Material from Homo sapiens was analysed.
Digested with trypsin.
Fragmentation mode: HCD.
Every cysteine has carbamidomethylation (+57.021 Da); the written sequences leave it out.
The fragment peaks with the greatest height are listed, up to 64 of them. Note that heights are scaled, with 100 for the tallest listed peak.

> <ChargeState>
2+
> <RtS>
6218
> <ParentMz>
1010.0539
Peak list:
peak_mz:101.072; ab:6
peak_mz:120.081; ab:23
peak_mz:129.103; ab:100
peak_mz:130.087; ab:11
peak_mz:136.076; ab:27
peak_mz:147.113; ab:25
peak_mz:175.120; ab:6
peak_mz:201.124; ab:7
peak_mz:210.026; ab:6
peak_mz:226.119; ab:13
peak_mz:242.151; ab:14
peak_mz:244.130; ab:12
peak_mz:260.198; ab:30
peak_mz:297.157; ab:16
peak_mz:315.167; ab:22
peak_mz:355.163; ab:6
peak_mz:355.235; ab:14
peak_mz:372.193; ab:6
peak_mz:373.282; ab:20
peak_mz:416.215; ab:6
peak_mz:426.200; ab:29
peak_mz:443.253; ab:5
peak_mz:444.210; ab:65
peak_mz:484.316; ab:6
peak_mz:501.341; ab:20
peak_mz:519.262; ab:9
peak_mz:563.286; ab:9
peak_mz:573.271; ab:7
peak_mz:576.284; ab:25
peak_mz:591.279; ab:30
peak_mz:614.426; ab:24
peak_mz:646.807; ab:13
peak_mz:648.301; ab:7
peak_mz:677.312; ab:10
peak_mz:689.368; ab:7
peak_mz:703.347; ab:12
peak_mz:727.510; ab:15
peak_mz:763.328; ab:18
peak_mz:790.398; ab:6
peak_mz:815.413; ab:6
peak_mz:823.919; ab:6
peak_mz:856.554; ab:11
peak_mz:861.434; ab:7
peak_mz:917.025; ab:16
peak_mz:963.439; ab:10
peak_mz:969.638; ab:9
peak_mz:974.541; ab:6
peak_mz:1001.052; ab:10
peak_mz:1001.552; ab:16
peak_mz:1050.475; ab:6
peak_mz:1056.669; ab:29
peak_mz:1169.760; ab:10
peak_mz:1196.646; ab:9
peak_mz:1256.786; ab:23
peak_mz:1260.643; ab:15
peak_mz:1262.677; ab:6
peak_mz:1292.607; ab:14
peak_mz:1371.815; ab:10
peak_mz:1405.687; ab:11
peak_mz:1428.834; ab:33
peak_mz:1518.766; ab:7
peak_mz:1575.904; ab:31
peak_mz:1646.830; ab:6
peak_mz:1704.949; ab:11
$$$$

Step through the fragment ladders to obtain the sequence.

From precursor m/z 1010.0539 and charge 2+, the neutral mass comes to 2018.093 Da.

y series, C-terminal end first, starting from the mass of water plus a proton (19.018):
y1 147.113: +128.095 = K
y2 260.198: +113.085 = L/I
y3 373.282: +113.084 = L/I
y4 501.341: +128.059 = Q
y5 614.426: +113.085 = L/I
y6 727.510: +113.084 = L/I
y7 856.554: +129.044 = E
y8 969.638: +113.084 = L/I
y9 1056.669: +87.031 = S
y10 1169.760: +113.091 = L/I
y11 1256.786: +87.026 = S
y12 1371.815: +115.029 = D
y13 1428.834: +57.019 = G
y14 1575.904: +147.070 = F
y15 1704.949: +129.045 = E
From the last y ion to the whole peptide (MH+): 314.15 = a gap consistent with Q + W

We read the b series from the N-terminus, starting from a proton (1.007):
b(n) 315.167: +314.160 = a gap consistent with K + W
b(n) 444.210: +129.043 = E
b(n) 591.279: +147.069 = F
b(n) 648.301: +57.022 = G
b(n) 763.328: +115.027 = D
b(n) 963.439: +200.111 = a gap consistent with L/I + S, or T + V
b(n) 1050.475: +87.036 = S
b(n) 1292.607: +242.132 = a gap consistent with E + L/I, or K + N
b(n) 1405.687: +113.080 = L/I
b(n) 1518.766: +113.079 = L/I
b(n) 1646.830: +128.064 = Q
Subtracting water and the last b ion from MH+: 354.26 = an open gap

The steps fix [gap 314.160]EFGDSLSLELLQLLK, where a mass stands for residues that they leave open. Leu and Ile weigh the same, so both are written L.

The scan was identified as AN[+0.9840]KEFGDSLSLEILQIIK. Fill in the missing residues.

- AN[+0.9840]K: calculated 314.159, observed 314.160
Whole peptide: calculated 2018.094 Da, measured 2018.093.

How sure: 99%
Identified fragments: 147.11 y1 | 260.20 y2 | 373.28 y3 | 501.34 y4 | 614.43 y5 | 727.51 y6 | 856.55 y7 | 969.64 y8 | 1056.67 y9 | 1169.76 y10 | 1256.79 y11 | 1371.82 y12 | 1428.83 y13 | 1575.90 y14 | 1704.95 y15 | 917.03 y16²⁺ | 974.54 y17²⁺ | 315.17 b3 | 444.21 b4 | 591.28 b5 | 648.30 b6 | 763.33 b7 | 963.44 b9 | 1050.48 b10 | 1292.61 b12 | 646.81 b12²⁺ | 1405.69 b13 | 703.35 b13²⁺ | 1518.77 b14 | 1646.83 b15 | 823.92 b15²⁺ | 129.10 y1-H2O | 130.09 y1-NH3 | 484.32 y4-NH3 | 297.16 b3-H2O | 426.20 b4-H2O | 573.27 b5-H2O | 815.41 b15-NH3²⁺ | 416.22 a4 | 563.29 a5 | 1001.05 parent-H2O²⁺ | 1001.55 parent-NH3²⁺ | 201.12 internal SL | 242.15 internal LQ | 244.13 internal N[+0.9840]K | 355.24 internal ILQ | 443.25 internal LSLE | 101.07 Imm-Q | 120.08 Imm-F